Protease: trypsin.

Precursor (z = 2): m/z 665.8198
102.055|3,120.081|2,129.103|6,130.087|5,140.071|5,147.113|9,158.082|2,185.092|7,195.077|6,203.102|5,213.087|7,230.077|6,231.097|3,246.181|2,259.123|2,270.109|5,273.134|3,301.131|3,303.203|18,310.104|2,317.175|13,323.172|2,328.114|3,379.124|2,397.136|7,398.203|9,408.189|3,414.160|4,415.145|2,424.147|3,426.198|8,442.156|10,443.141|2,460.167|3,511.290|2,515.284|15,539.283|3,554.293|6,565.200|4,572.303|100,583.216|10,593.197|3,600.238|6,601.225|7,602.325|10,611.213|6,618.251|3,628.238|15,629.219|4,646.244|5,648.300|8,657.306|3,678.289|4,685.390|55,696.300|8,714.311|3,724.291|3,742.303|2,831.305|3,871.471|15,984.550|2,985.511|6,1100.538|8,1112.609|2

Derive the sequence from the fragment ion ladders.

The precursor ion (m/z 665.8198, charge 2+) has a neutral mass of 1329.625 Da.

y-ion series, C-terminus onward, starting at 19.018 (water plus a proton):
y1 147.113: +128.095 = K
y2 246.181: +99.068 = V
y3 303.203: +57.022 = G
y5 515.284: +212.081 = possibly D + P (order not shown)
y6 572.303: +57.019 = G
y7 685.390: +113.087 = L/I
y8 871.471: +186.081 = W
y9 985.511: +114.040 = N
y10 1100.538: +115.027 = D
Delta (MH+ - last y): 230.09 = possibly E + T, or M + V (order not shown)

For the b series, read from the N-terminus and start from a proton (1.007):
b2 231.097: +230.090 = possibly E + T, or M + V (order not shown)
b4 460.167: +229.070 = possibly D + N (order not shown)
b5 646.244: +186.077 = W

Sequence with mass gaps: (230.090 Da)DNWLG(212.081 Da)GVK. Read L as L or I.

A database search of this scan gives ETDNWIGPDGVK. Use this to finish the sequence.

230.090: ET, 230.090 by calculation
212.081: PD, 212.080 by calculation
Calculated mass 1329.620 Da; observed 1329.625 Da.

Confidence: confident
Annotated peaks: {"y6": 572.303, "y7": 685.390, "y3": 303.203, "y5": 515.284, "y8": 871.471, "b5-H2O": 628.238, "b4-H2O": 442.156, "y1": 147.113, "y10": 1100.538, "b2-H2O": 213.087, "y6-H2O": 554.293, "y1-H2O": 129.103, "internal-DN": 230.077, "y9": 985.511, "a2": 203.102, "b5": 646.244, "y1-NH3": 130.087, "internal-GPD": 270.109, "b5-NH3": 629.219, "a5": 618.251, "b2": 231.097, "a1": 102.055, "b3-H2O": 328.114, "precursor-NH3++": 657.306, "b4": 460.167, "internal-NW-CO": 273.134, "internal-NW": 301.131, "b6-NH3": 742.303, "y2": 246.181, "b4-NH3": 443.141}